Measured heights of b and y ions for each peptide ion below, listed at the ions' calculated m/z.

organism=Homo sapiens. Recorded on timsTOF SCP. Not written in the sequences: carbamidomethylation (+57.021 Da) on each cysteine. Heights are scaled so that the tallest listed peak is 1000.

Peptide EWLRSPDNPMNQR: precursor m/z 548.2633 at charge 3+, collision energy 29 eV
316.129 125 b(2)
323.160 488 y(5)^2
380.182 346 y(6)^2
417.220 623 y(3)
486.222 152 y(8)^2
548.261 619 y(4)
548.265 536 b(9)^2
607.788 412 y(10)^2
645.314 1000 y(5)
664.330 778 y(11)^2
672.346 298 b(5)
734.836 93 b(12)^2
757.370 197 y(12)^2
759.357 308 y(6)
874.384 242 y(7)
884.426 318 b(7)
998.469 398 b(8)

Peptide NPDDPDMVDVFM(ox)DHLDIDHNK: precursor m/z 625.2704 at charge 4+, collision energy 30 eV
442.157 378 b(4)
539.210 475 b(5)
553.765 475 y(9)^2
626.326 119 y(5)
627.283 616 y(10)^2
654.237 655 b(6)
700.817 842 y(11)^2
741.353 559 y(6)
750.351 633 y(12)^2
785.277 491 b(7)
807.865 1000 y(13)^2
854.437 491 y(7)
857.399 819 y(14)^2
884.345 401 b(8)
991.496 548 y(8)

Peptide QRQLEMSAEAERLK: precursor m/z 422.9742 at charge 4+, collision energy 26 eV
413.226 833 b(3)
452.248 947 y(8)^2
517.769 535 y(9)^2
526.310 562 b(4)
545.341 421 y(4)
616.378 1000 y(5)
655.352 588 b(5)
715.346 790 b(12)^2
745.420 509 y(6)
816.457 368 y(7)
903.489 807 y(8)
1560.816 79 y(13)

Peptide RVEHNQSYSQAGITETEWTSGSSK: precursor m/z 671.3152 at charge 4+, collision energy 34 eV
256.177 276 b(2)
321.177 389 y(3)
378.198 290 y(4)
382.694 258 b(6)^2
385.219 233 b(3)
426.210 375 b(7)^2
465.230 484 y(5)
507.741 1000 b(8)^2
522.278 399 b(4)
551.257 654 b(9)^2
556.249 187 y(10)^2
566.278 887 y(6)
606.773 205 y(11)^2
615.286 710 b(10)^2
636.321 258 b(5)
650.805 608 b(11)^2
663.315 583 y(12)^2
679.316 862 b(12)^2
727.344 314 y(14)^2
735.858 367 b(13)^2
752.357 823 y(7)
764.380 141 b(6)
786.382 74 b(14)^2
850.903 311 b(15)^2
851.412 283 b(7)
881.400 657 y(8)
901.427 230 b(16)^2
965.948 230 b(17)^2
982.448 403 y(9)
1014.475 311 b(8)
1101.507 152 b(9)
1111.490 223 y(10)
1212.538 216 y(11)
1229.566 113 b(10)
1300.603 272 b(11)
1357.624 219 b(12)

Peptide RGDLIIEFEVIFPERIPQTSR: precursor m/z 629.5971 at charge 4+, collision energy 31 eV
334.708 224 b(6)^2
363.199 699 y(3)
399.229 1000 b(7)^2
442.241 592 b(4)
472.764 745 b(8)^2
537.285 577 b(9)^2
542.299 729 y(9)^2
555.325 633 b(5)
586.819 571 b(10)^2
588.310 577 y(5)
615.833 781 y(10)^2
668.409 403 b(6)
672.375 551 y(11)^2
721.909 694 y(12)^2
786.431 577 y(13)^2
797.452 271 b(7)
859.965 444 y(14)^2
944.520 46 b(8)
981.028 408 y(16)^2
1073.563 255 b(9)
1172.631 352 b(10)

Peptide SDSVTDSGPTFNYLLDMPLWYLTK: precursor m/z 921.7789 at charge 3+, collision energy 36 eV
290.098 849 b(3)
460.766 1000 y(7)^2
490.214 790 b(5)
749.295 454 b(8)
920.524 445 y(7)
1008.021 916 y(16)^2
1051.564 92 y(8)
1166.591 647 y(9)

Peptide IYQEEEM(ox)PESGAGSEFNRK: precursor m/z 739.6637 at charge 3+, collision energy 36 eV
277.155 561 b(2)
390.704 395 y(6)^2
405.213 800 b(3)
417.257 605 y(3)
454.733 483 y(8)^2
483.244 550 y(9)^2
526.760 578 y(10)^2
534.256 406 b(4)
564.325 411 y(4)
591.281 467 y(11)^2
639.807 906 y(12)^2
693.368 294 y(5)
713.325 600 y(13)^2
777.846 639 y(14)^2
792.341 183 b(6)
837.421 1000 y(7)
842.368 417 y(15)^2
906.889 700 y(16)^2
908.458 350 y(8)
939.376 256 b(7)
965.480 328 y(9)
970.918 717 y(17)^2
1035.939 561 b(18)^2
1052.450 361 y(18)^2
1052.512 478 y(10)
1181.555 333 y(11)
1278.607 367 y(12)

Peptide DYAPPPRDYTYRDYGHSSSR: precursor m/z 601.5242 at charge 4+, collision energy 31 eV
262.151 714 y(2)
279.098 913 b(2)
350.135 920 b(3)
436.215 707 y(4)
630.295 730 y(6)
746.334 1000 y(12)^2
793.359 587 y(7)

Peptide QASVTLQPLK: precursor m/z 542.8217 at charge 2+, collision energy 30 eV
260.197 691 y(2)
357.250 921 y(3)
386.203 483 b(4)
485.308 494 y(4)
487.251 607 b(5)
598.392 612 y(5)
600.335 129 b(6)
699.440 1000 y(6)
798.508 191 y(7)
885.540 405 y(8)
956.578 674 y(9)

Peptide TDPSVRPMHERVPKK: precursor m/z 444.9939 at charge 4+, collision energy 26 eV
217.082 462 b(2)
314.219 715 y(5)^2
372.261 323 y(3)
561.316 563 y(9)^2
575.769 114 b(10)^2
627.430 538 y(5)
688.901 747 y(11)^2
732.417 1000 y(12)^2
756.473 335 y(6)
780.943 639 y(13)^2
893.532 424 y(7)

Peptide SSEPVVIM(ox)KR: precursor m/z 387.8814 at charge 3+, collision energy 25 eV
303.214 983 y(2)
381.239 538 y(6)^2
401.167 756 b(4)
429.765 1000 y(7)^2
450.249 681 y(3)
500.235 992 b(5)
563.333 807 y(4)
662.402 765 y(5)
761.470 336 y(6)
858.523 177 y(7)